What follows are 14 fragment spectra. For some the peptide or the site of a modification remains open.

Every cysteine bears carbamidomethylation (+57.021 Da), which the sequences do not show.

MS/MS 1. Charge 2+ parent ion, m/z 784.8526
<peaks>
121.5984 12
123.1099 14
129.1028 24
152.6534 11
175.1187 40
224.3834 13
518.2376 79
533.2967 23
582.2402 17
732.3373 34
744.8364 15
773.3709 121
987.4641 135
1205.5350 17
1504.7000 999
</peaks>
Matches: {"RAWFPDVDEMM(ox)R": "45%", "RAWFPDVDEM(ox)MR": "45%"}
Same sequence; the site is what is uncertain.
Peak assignments, assuming the first: b8 = 987.4641 | b6 = 773.3709 | y4-CH4SO = 518.2376 | y1 = 175.1187 | y6-CH4SO = 732.3373 | y4 = 582.2402

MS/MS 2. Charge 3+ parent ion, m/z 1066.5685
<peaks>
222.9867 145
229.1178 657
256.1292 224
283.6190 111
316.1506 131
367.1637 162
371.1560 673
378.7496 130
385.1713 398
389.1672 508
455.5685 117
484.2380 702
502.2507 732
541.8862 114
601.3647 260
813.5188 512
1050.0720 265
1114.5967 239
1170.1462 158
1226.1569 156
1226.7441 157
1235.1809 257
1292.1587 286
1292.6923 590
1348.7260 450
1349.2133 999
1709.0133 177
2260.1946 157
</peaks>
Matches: {"IDSSVIDELQGEADTREISLNVLVNQVLK": "90%"}
Precursor error: +0.3 ppm
Peak assignments: b5 = 502.2507 | b5-H2O = 484.2380 | b2 = 229.1178 | y7 = 813.5188 | int(DSSV) = 389.1672 | y24++ = 1348.7260 | b4-H2O = 385.1713 | y5 = 601.3647 | y21++ = 1170.1462 | y11 = 1226.7441 | y22-NH3++ = 1226.1569 | b3 = 316.1506

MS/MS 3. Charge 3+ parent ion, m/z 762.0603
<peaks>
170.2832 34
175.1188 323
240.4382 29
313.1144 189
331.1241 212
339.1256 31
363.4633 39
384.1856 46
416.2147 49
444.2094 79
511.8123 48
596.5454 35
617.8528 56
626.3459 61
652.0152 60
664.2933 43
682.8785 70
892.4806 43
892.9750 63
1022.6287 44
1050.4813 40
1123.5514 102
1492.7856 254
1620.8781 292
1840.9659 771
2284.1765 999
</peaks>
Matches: {"GASDLGYKEEPDAILVTHGRR": "90%"}
Precursor error: -0.7 ppm
Peak assignments: precursor = 2284.1765 | y16 = 1840.9659 | y1 = 175.1188 | y14 = 1620.8781 | y13 = 1492.7856 | b4 = 331.1241 | b4-H2O = 313.1144 | b5 = 444.2094 | y15++ M+1 = 892.9750 | y5 = 626.3459 | y11++ = 617.8528 | a5 = 416.2147 | y9++ = 511.8123 | y9 = 1022.6287 | b7 = 664.2933 | y15++ = 892.4806 | b10 = 1050.4813

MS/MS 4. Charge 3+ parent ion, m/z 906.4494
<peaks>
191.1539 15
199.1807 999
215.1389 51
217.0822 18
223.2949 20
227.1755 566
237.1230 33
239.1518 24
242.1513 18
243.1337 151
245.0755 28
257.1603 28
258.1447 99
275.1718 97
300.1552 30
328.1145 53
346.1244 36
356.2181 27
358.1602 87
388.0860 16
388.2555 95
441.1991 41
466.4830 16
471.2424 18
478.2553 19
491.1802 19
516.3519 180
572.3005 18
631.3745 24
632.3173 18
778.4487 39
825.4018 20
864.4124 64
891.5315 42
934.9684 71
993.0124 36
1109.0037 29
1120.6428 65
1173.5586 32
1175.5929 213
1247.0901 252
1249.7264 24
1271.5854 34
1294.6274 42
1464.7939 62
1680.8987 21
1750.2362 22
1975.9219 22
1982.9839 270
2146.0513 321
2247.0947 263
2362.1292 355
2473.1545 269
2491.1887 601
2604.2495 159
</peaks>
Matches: {"ILEDTYNGMSESEKTQLFDKIQK": "99%"}
Precursor error: -0.1 ppm
Peak assignments: a2 = 199.1807 | y21 = 2491.1887 | b2 = 227.1755 | y20 = 2362.1292 | y18 = 2146.0513 | y17 = 1982.9839 | y21-H2O = 2473.1545 | y19 = 2247.0947 | y4 = 516.3519 | y22 = 2604.2495 | int(LE) = 243.1337 | y2-NH3 = 258.1447 | y2 = 275.1718 | y3 = 388.2555 | int(LED) = 358.1602 | y16++ = 934.9684 | y9 = 1120.6428 | y12 = 1464.7939 | int(EDT-H2O) = 328.1145 | int(LE-CO) = 215.1389 | y7 = 891.5315 | y6 = 778.4487 | int(EDT) = 346.1244 | int(ED) = 245.0755 | y2-H2O = 257.1603 | b3 = 356.2181 | y5 = 631.3745 | y14 = 1680.8987 | int(QL) = 242.1513 | b4 = 471.2424 | int(DT) = 217.0822 | b5 = 572.3005

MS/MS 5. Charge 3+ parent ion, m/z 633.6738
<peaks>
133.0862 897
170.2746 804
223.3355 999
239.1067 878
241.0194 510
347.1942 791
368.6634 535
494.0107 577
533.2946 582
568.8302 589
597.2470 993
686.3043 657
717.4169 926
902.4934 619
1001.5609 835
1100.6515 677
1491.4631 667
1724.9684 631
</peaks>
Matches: {"EADDLAAIVVNAALSVAEK": "90%"}
Precursor error: -0.1 ppm
Peak assignments: b6-H2O = 597.2470 | y7 = 717.4169 | y10 = 1001.5609 | y3 = 347.1942 | y11 = 1100.6515 | b7 = 686.3043 | y9 = 902.4934 | y5 = 533.2946

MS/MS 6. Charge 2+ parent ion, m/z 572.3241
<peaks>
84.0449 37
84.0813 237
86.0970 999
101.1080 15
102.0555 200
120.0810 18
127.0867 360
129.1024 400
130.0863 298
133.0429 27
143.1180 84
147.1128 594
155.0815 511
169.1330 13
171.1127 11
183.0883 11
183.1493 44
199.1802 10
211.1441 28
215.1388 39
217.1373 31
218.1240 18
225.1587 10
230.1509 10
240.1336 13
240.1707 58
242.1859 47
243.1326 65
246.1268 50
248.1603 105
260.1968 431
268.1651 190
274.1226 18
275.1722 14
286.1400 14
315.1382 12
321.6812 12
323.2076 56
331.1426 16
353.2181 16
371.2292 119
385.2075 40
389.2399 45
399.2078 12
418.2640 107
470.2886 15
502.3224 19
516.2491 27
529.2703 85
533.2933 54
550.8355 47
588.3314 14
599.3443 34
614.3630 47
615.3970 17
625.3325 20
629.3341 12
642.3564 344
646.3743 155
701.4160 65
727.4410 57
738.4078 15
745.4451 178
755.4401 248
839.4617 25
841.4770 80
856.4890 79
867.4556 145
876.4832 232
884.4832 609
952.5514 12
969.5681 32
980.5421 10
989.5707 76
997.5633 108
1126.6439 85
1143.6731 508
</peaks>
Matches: {"GPLMVIDGITK": "99%"}
Precursor error: -2.9 ppm
Peak assignments: Imm-L/I = 86.0970 | y1 = 147.1128 | b2 = 155.0815 | y1-H2O = 129.1024 | a2 = 127.0867 | y1-NH3 = 130.0863 | Imm-K-NH3 = 84.0813 | y8 = 876.4832 | b3 = 268.1651 | y7 = 745.4451 | y6 = 646.3743 | y4 = 418.2640 | y2 = 248.1603 | int(GI-CO) = 143.1180 | y9 = 989.5707 | a3 = 240.1707 | y7-H2O = 727.4410 | y5 = 533.2933 | int(PL-CO) = 183.1493 | int(VIDG) = 385.2075 | int(IT) = 215.1388 | int(PL) = 211.1441 | Imm-K = 101.1080 | int(IDG) = 286.1400 | b4 = 399.2078 | int(GI) = 171.1127 | y2-H2O = 230.1509

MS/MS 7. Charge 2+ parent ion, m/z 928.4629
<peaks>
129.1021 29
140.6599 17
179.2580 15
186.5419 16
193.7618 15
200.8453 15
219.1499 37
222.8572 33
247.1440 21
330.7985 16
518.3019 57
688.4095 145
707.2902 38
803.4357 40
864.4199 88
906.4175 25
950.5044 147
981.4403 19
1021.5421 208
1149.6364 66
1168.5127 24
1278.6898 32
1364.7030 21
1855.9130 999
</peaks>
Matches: {"VFDSEEKAFDAVSQRK": "99%"}
Precursor error: +0.0 ppm
Peak assignments: precursor = 1855.9130 | y9 = 1021.5421 | y8 = 950.5044 | y6 = 688.4095 | y10 = 1149.6364 | y4 = 518.3019 | y7 = 803.4357 | b6 = 707.2902 | a2 = 219.1499 | y11 = 1278.6898 | y1-H2O = 129.1021 | b8 = 906.4175 | b10 = 1168.5127 | b2 = 247.1440

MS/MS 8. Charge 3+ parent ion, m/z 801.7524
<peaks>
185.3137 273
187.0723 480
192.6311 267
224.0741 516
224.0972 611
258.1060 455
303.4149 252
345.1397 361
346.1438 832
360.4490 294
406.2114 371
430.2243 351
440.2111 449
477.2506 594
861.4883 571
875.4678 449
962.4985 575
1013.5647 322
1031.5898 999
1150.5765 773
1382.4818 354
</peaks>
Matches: {"SAGEILAGLLAADASTSGEVLAGMAK": "60%"}
Peak assignments: y12 = 1150.5765 | y5 = 477.2506 | y10 = 962.4985 | int(AGE) = 258.1060 | b5-H2O = 440.2111 | y9 = 875.4678 | y4 = 406.2114 | b4 = 345.1397

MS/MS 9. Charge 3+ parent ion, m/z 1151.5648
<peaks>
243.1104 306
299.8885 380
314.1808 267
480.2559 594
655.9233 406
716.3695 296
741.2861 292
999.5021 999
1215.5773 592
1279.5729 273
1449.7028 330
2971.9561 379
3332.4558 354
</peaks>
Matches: {"GANVTLLYENEGKDYVINMIDTPGHIDFTGR": "60%"}
Peak assignments: y9 = 999.5021 | y4 = 480.2559 | y11 = 1215.5773 | b3 = 243.1104

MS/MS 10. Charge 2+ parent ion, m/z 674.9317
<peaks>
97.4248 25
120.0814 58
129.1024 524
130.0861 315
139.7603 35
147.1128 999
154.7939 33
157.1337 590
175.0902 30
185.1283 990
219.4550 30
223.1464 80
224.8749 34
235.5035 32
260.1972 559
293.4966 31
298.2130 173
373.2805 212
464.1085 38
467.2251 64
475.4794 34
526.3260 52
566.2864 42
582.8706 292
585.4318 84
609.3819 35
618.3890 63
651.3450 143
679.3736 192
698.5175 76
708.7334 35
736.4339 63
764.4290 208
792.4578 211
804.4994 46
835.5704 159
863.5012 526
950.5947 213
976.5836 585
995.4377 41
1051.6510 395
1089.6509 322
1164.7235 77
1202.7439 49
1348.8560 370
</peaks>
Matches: {"LALTDHLVILLK": "99%"}
Precursor error: -0.1 ppm
Peak assignments: y1 = 147.1128 | b2 = 185.1283 | a2 = 157.1337 | b9 = 976.5836 | y2 = 260.1972 | b8 = 863.5012 | y1-H2O = 129.1024 | y9 = 1051.6510 | precursor = 1348.8560 | y1-NH3 = 130.0861 | y10++ = 582.8706 | y8 = 950.5947 | y3 = 373.2805 | b7 = 764.4290 | b3 = 298.2130 | y7 = 835.5704 | b6 = 651.3450 | y5 = 585.4318 | y10 = 1164.7235 | y6 = 698.5175 | int(LTDH) = 467.2251 | y11++ = 618.3890 | a7 = 736.4339 | y9++ = 526.3260 | b11 = 1202.7439 | y11-H2O++ = 609.3819

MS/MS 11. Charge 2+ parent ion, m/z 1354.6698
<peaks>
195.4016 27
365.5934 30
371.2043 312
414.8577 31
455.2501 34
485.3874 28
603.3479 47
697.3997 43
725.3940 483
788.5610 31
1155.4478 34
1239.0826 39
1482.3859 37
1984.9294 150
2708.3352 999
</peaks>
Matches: {"RVDTPGVPQEWQESYGLYSQALGK": "60%"}
Peak assignments: precursor = 2708.3352 | b7 = 725.3940 | b3 = 371.2043 | y6 = 603.3479 | a7 = 697.3997

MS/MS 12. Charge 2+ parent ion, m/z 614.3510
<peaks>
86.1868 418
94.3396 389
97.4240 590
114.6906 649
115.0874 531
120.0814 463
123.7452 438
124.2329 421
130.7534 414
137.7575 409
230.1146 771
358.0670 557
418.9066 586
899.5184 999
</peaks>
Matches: {"AASVPEIKDAVK": "60%"}
Peak assignments: y8 = 899.5184 | b3 = 230.1146 | a2 = 115.0874

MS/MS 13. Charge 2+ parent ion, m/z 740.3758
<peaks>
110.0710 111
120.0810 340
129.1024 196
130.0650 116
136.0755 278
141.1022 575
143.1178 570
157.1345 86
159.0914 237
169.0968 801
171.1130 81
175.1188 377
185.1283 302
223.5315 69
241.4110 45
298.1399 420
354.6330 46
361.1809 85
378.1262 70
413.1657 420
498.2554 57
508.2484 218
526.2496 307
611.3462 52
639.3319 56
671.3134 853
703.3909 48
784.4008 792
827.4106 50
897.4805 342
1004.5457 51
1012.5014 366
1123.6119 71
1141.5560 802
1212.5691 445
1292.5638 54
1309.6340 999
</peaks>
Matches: {"AVPAEDLLYFADR": "99%"}
Precursor error: -2.4 ppm
Peak assignments: y11 = 1309.6340 | y5 = 671.3134 | y9 = 1141.5560 | int(PA) = 169.0968 | y6 = 784.4008 | int(PA-CO) = 141.1022 | a2 = 143.1178 | y10 = 1212.5691 | int(PAE) = 298.1399 | int(PAED) = 413.1657 | y1 = 175.1188 | y8 = 1012.5014 | y7 = 897.4805 | Imm-F = 120.0810 | int(PAEDL) = 526.2496 | Imm-Y = 136.0755 | y4 = 508.2484 | y3 = 361.1809 | b2 = 171.1130 | int(PAEDLL) = 639.3319

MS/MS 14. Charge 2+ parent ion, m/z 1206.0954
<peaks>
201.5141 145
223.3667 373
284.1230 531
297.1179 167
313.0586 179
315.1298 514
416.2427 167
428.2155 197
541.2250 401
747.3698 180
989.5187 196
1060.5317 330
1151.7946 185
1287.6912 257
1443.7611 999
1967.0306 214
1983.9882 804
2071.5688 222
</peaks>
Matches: {"QADLPADAADGVQVALECIGIER": "90%"}
Precursor error: -1.5 ppm
Peak assignments: y13 = 1443.7611 | y19 = 1983.9882 | int(PAD) = 284.1230 | b3 = 315.1298 | int(PADAAD) = 541.2250 | y9 = 1060.5317 | y11 = 1287.6912 | b4 = 428.2155 | y8 = 989.5187 | y6 = 747.3698 | b3-H2O = 297.1179

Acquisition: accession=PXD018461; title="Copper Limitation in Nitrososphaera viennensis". Taxon: Nitrososphaera viennensis EN76. Digestion was done with trypsin. Note that the instrument was Q Exactive Plus. Fragment peaks have been charge-reduced to 1+ wherever their charge could be determined.